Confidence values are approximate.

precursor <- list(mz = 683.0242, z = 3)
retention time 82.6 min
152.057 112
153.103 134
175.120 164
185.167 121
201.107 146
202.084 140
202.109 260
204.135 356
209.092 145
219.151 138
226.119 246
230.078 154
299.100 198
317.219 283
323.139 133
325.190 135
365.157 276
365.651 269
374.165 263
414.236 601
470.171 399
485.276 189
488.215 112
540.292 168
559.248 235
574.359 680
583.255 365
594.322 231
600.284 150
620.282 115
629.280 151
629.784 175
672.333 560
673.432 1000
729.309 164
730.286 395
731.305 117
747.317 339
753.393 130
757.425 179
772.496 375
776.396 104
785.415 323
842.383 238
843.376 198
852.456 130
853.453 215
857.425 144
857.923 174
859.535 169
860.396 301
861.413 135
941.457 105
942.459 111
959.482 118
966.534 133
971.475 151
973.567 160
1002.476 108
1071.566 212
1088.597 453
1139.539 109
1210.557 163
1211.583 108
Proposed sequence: QPGGM[+15.9949]LM[+15.9949]LVDNSVVGSIIGK (confident)
PTMs: oxidation on M5 and oxidation on M7
Explained intensity: 51%
Bonds covered: 12 of 19
From protein: K Homology domain-containing protein (Esi_0037_0044, D8LLL1)
Protein's organism: Ectocarpus siliculosus
Measured neutral mass: 2046.051 Da
Residues the ladder does not order: Q1-P2, G3-L6, G15-I17, G19-K20
Marked peaks: 202.084 (int(NS)) | 204.135 (y2) | 209.092 (b2-NH3) | 226.119 (b2) | 230.078 (int(DN)) | 317.219 (y3) | 323.139 (b4-NH3) | 470.171 (b5-NH3) | 574.359 (y6) | 583.255 (b6-NH3) | 600.284 (b6) | 673.432 (y7) | 729.309 (b7-H2O) | 730.286 (b7-NH3) | 747.317 (b7) | 772.496 (y8) | 842.383 (b8-H2O) | 843.376 (b8-NH3) | 859.535 (y9) | 860.396 (b8) | 941.457 (b9-H2O) | 942.459 (b9-H2O isotope) | 959.482 (b9) | 973.567 (y10) | 1071.566 (y11-NH3) | 1088.597 (y11) | 1211.583 (b12-CH4SO)

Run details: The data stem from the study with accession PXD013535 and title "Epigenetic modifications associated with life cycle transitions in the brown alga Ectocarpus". Sample from Ectocarpus siliculosus. The sample: strain: Ec32; material: histones from isolated nuclei; extract: acid-extracted histones, SDS-PAGE gel band, protease digest. The proteins were cleaved with trypsin. Run on Q Exactive HF-X, fragmented with HCD.